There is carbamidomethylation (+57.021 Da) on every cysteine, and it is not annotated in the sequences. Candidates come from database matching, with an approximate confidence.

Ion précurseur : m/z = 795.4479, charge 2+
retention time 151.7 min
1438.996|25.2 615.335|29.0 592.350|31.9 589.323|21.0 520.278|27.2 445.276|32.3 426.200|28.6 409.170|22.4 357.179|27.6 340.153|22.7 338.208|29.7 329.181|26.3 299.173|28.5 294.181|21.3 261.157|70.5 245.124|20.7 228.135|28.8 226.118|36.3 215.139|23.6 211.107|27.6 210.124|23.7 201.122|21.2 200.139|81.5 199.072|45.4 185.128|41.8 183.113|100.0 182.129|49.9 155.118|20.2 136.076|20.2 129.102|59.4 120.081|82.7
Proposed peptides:
  QVESILTQVFAINK - strong, 90%
Mods: none
Elemental formula: C72H120N18O22
Monoisotopic mass: 1588.8825 Da
Backbone bonds with an ion: 5 of 13
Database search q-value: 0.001
From protein: RNA helicase (hrpA, B4ETS2)
Protein positions: 1152-1165
Protein's organism: Proteus mirabilis
Observed mass: 1588.881 Da
Peak identities:
y2: 261.157
y4: 445.276
y5: 592.350
b2: 228.135
b3: 357.179
y1-H2O: 129.102
b2-H2O: 210.124
b2-NH3: 211.107
b3-NH3: 340.153
b4-H2O: 426.200
a2: 200.139
a3: 329.181
internal-SI-H2O: 183.113
internal-AI: 185.128
internal-SI: 201.122
internal-LT: 215.139
internal-AIN: 299.173
F immonium: 120.081

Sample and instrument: The study covers Candida albicans and Proteus mirabilis HI4320. Sample details: strain: HI4320; medium: KBM cell culture medium; treatment: none (unconditioned medium); time: 5 h. Digestion protease: trypsin. The spectra were recorded on Q Exactive HF.